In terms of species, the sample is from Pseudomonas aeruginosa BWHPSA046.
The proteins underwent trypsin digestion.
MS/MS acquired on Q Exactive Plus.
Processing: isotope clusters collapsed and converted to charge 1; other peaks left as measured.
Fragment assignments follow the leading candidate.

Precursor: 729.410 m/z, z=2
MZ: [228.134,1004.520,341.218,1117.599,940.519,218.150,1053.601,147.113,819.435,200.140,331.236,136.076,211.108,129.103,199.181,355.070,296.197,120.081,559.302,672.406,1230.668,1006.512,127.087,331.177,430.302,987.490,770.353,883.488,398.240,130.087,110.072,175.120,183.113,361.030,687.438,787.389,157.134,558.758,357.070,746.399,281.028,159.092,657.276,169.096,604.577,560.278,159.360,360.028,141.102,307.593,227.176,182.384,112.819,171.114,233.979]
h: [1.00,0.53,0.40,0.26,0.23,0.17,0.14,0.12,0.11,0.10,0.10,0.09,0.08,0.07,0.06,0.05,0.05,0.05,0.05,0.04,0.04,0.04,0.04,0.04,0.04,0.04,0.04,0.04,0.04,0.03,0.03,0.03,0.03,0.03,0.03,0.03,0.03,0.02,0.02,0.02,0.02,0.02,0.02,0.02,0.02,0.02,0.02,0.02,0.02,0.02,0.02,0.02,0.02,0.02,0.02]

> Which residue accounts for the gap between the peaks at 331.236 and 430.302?
With a residue mass of 99.068, valine (V) matches the gap of 99.066.

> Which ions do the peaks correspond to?
b2 at 228.134 | y9 at 1004.520 | b3 at 341.218 | y10 at 1117.599 | y9-CH4SO at 940.519 | y2 at 218.150 | y10-CH4SO at 1053.601 | y1 at 147.113 | y7 at 819.435 | a2 at 200.140 | y3 at 331.236 | b2-NH3 at 211.108 | y1-H2O at 129.103 | internal IL-CO at 199.181 | y10++ at 559.302 | y6 at 672.406 | y11 at 1230.668 | y4 at 430.302 | y9-NH3 at 987.490 | internal NILG at 398.240 | y1-NH3 at 130.087 | internal IL at 227.176 | internal LG at 171.114

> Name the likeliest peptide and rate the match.
LNILGQM(+15.99)NQVIAK
Estimated confidence: 99%

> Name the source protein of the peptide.
Polyribonucleotide nucleotidyltransferase (pnp, Q9HV59), residues 532 to 544.